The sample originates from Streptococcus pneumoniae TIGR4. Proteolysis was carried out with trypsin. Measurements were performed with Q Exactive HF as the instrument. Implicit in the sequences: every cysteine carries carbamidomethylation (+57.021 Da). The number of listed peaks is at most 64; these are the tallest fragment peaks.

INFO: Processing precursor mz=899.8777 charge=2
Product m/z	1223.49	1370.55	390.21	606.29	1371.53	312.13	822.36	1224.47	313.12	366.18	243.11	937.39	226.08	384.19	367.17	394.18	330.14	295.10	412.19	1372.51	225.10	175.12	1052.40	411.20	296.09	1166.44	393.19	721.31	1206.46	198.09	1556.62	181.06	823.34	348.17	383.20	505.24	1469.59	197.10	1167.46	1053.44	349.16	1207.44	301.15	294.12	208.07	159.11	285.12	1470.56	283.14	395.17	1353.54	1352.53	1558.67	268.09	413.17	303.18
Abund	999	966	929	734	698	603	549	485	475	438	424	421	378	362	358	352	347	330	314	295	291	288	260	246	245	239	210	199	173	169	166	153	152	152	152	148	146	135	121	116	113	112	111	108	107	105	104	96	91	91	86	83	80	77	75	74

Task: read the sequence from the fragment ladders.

The precursor ion (m/z 899.8777, charge 2+) has a neutral mass of 1797.741 Da.

y ladder, starting at 19.018 for water plus a proton, read from the C-terminus:
y1 175.12: +156.10 = R
y2 303.18: +128.06 = Q
y3 390.21: +87.03 = S
y4 505.24: +115.03 = D
y5 606.29: +101.05 = T
y6 721.31: +115.02 = D
y7 822.36: +101.05 = T
y8 937.39: +115.03 = D
y9 1052.40: +115.01 = D
y10 1166.44: +114.04 = N
y 1469.59: +303.15 = a gap that may be F + R, or M(+15.99) + R (this step gives no order)
y 1556.62: +87.03 = S
Delta mass, final y ion to intact peptide (MH+): 242.13 = a gap that may be E + L/I, or K + N (this step gives no order)

b series | from N-terminus | start H+ (1.007):
b2 243.11: +242.10 = a gap that may be N + Q (this step gives no order)
b3 330.14: +87.03 = S

Combined: <242.10>S<303.15>NDDTDTDSQR. These steps give only the mass of each gap.

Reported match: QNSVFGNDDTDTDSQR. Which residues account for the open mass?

242.10: QN, 242.102 by calculation
303.15: VFG, 303.158 by calculation
Total: 1797.740 Da calculated, 1797.741 Da from the precursor.

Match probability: 0.99
Peak identities: y1 (175.12); b2-H2O (225.10); b2-NH3 (226.08); b2 (243.11); internal NSV (301.15); y2 (303.18); b3-H2O (312.13); b3-NH3 (313.12); b3 (330.14); y3 (390.21); b4-H2O (411.20); b4-NH3 (412.19); y4 (505.24); y5 (606.29); y6 (721.31); y7 (822.36); y8 (937.39); y9 (1052.40); y10 (1166.44); y11-NH3 (1206.46); y11 (1223.49); y12-H2O (1352.53); y12-NH3 (1353.54); y12 (1370.55); y13 (1469.59); y14 (1556.62)